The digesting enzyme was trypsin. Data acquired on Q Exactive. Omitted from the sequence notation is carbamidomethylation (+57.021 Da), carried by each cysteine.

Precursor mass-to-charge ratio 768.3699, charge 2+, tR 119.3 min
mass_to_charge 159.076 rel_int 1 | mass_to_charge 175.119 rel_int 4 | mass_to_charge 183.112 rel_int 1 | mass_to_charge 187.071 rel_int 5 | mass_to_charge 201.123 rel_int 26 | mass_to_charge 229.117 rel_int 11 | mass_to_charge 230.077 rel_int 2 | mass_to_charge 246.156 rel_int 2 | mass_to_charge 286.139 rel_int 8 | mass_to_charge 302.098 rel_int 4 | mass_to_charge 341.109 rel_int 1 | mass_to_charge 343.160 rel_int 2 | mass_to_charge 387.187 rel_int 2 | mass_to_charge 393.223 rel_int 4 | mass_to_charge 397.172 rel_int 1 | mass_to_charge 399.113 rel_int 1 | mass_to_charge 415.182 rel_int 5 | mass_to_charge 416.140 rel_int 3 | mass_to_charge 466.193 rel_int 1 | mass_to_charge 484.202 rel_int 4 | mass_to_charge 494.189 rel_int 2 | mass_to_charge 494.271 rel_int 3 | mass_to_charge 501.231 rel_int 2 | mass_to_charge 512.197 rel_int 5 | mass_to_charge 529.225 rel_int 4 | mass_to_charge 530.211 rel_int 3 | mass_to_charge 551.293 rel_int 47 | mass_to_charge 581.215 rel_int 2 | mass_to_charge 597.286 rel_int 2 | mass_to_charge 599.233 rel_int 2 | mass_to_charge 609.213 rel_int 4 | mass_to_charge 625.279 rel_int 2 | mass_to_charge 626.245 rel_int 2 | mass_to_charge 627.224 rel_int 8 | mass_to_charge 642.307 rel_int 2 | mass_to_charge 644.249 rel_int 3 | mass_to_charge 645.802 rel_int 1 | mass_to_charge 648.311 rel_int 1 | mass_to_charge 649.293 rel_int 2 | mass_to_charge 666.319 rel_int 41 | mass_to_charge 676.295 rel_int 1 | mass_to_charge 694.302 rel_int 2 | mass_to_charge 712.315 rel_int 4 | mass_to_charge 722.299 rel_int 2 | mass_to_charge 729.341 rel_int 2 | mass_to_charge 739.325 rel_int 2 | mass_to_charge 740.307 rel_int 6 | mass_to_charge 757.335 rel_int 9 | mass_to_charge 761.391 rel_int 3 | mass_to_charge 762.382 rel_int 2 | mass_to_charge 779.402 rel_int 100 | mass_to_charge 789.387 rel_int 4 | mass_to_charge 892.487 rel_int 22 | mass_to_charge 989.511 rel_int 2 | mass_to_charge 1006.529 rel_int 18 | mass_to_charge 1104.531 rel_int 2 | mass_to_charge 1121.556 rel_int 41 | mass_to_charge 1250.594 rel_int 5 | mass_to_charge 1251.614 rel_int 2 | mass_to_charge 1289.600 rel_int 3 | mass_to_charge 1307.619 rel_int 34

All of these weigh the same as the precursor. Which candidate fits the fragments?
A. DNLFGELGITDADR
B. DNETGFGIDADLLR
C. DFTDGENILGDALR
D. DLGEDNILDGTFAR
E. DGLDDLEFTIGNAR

DLGEDNILDGTFAR, choice D.

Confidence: 99%
Peak annotations: 159.076: GT internal, 175.119: y1+, 187.071: GE internal, 201.123: a2+, 229.117: b2+, 230.077: DN internal, 246.156: y2+, 286.139: b3+, 302.098: GED internal, 343.160: DNI internal, 387.187: a4+, 393.223: y3+, 397.172: b4-H2O+, 415.182: b4+, 416.140: GEDN internal, 494.271: y4+, 512.197: b5-H2O+, 530.211: b5+, 551.293: y5+, 626.245: b6-H2O+, 627.224: b6-NH3+, 644.249: b6+, 645.802: y12-NH3++, 648.311: y6-H2O+, 649.293: y6-NH3+, 666.319: y6+, 729.341: a7+, 739.325: b7-H2O+, 740.307: b7-NH3+, 757.335: b7+, 761.391: y7-H2O+, 762.382: y7-NH3+, 779.402: y7+, 892.487: y8+, 989.511: y9-NH3+, 1006.529: y9+, 1104.531: y10-NH3+, 1121.556: y10+, 1250.594: y11+, 1289.600: y12-H2O+, 1307.619: y12+